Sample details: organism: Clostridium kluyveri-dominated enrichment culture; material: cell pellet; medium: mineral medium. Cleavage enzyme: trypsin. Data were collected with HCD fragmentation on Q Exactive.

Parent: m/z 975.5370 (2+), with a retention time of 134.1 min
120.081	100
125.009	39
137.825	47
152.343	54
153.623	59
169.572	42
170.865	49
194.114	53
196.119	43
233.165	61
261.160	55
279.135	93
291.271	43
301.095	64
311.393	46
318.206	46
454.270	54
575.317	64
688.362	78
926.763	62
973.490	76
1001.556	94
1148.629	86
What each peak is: {"120.081": "Imm-F", "233.165": "a2", "261.160": "b2", "575.317": "b5", "688.362": "y7", "1001.556": "y10", "1148.629": "y11"}
Best match: FINSLNLFSLLANVADAK
Assignment confidence: 0.90
PTMs: none; Elemental formula: C90H144N22O26; Theoretical neutral mass: 1949.0622 Da; Explained intensity: 38%; Neutral mass: 1949.059 Da